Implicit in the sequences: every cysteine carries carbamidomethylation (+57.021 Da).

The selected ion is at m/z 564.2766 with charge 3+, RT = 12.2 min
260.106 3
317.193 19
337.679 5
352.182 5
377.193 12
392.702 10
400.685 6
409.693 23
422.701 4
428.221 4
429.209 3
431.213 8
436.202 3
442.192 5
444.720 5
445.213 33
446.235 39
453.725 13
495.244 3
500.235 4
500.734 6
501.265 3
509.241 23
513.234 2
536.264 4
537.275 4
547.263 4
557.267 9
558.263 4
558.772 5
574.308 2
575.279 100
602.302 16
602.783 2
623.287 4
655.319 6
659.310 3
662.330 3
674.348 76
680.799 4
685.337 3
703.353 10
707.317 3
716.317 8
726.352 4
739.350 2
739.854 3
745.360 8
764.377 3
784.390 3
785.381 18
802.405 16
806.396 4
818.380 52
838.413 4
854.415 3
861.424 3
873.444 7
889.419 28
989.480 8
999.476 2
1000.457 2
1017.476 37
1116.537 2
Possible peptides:
- YGRPGATDAQVEEAAR: secure, 99%
Error: +0.5 ppm
Bonds covered: 10 of 15
Protein match: Efflux ABC transporter, permease/ATP-binding protein (MXAN_1097, Q1DDB6)
Organism: Myxococcus xanthus
Measured neutral mass: 1689.808 Da
Peak annotations: 317.193 y3 | 446.235 y4 | 575.279 y5 | 674.348 y6 | 337.679 y6^2 | 802.405 y7 | 873.444 y8 | 764.377 y15^2 | 377.193 b3 | 602.302 b6 | 703.353 b7 | 352.182 b7^2 | 818.380 b8 | 409.693 b8^2 | 889.419 b9 | 445.213 b9^2 | 1017.476 b10 | 509.241 b10^2 | 1116.537 b11 | 558.772 b11^2 | 428.221 y4-18 | 429.209 y4-17 | 557.267 y5-18 | 784.390 y7-18 | 785.381 y7-17 | 392.702 y7-18^2 | 685.337 b7-18 | 400.685 b8-18^2 | 436.202 b9-18^2 | 1000.457 b10-17 | 500.235 b10-18^2 | 574.308 a6 | 861.424 a9 | 989.480 a10 | 442.192 PGATD internal | 513.234 PGATDA internal

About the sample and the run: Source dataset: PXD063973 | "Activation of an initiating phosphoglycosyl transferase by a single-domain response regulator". Material from Myxococcus xanthus DK 1622 was analysed. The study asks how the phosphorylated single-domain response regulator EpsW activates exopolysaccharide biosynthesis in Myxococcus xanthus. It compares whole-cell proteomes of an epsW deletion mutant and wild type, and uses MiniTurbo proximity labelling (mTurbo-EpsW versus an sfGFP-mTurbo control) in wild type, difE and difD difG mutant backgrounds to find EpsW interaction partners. Conditions of this sample: strain: DK1622 background; material: cells. Proteins were digested with trypsin. Instrument and fragmentation method: Orbitrap Exploris 480, HCD.